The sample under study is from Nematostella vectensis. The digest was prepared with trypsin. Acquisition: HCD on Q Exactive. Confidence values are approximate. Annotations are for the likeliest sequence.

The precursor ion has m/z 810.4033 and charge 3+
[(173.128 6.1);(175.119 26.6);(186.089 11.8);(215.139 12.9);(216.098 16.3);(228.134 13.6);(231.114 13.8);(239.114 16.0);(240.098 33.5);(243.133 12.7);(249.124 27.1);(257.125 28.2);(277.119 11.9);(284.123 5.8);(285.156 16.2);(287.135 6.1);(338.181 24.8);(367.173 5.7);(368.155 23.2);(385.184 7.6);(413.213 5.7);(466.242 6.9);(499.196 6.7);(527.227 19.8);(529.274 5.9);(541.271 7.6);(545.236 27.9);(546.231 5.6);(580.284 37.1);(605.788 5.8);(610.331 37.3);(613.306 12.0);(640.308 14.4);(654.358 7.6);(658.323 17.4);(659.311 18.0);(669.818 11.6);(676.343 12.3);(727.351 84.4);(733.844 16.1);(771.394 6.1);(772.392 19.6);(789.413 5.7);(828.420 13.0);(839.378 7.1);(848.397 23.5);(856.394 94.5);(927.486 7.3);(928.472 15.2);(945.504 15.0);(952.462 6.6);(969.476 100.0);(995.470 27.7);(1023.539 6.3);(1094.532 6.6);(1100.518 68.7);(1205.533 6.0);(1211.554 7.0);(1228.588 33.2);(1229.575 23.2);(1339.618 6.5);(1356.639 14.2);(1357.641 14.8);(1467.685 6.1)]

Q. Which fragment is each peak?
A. y1 +R at 175.119; y2 +Y at 338.181; y3 +Q at 466.242; y4 +N at 580.284; y5 +F at 727.351; y6 +E at 856.394; y7 +L at 969.476; y8 +M at 1100.518; y9 +Q at 1228.588; y10 +Q at 1356.639; b2 +EF at 277.119; b7 at 789.413; b9 +GV at 945.504; y9-NH3 at 1211.554; y9-H2O(2+) at 605.788; y10-NH3 at 1339.618; y10-H2O(2+) at 669.818; y11-H2O(2+) at 733.844; b5-H2O at 545.236; b6-H2O at 658.323; b7-NH3 at 772.392; b8-H2O at 828.420; b9-H2O at 927.486; b9-NH3 at 928.472; a2 at 249.124; AN internal at 186.089; TL internal at 215.139; NT internal at 216.098; VQ internal at 228.134; LE internal at 243.133; QQ internal at 257.125; GVQ internal at 285.156; ANT internal at 287.135; QQQ internal at 385.184; GVQQ internal at 413.213; y10+i at 1357.641

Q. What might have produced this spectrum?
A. EFANTLLGVQQQMLEFNQYR
Confidence: confident, 99%

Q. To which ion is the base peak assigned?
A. At m/z 969.476 the ion is y7, which denotes the last 7 residues (LEFNQYR), charge 1+.

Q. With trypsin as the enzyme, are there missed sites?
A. Missed sites: 0.

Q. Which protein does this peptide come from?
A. Spectrin beta chain (NEMVEDRAFT_v1g165235, A7S1C0), residues 298 to 317.

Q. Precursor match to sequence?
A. Expected m/z 810.4021; deviation +1.5 ppm.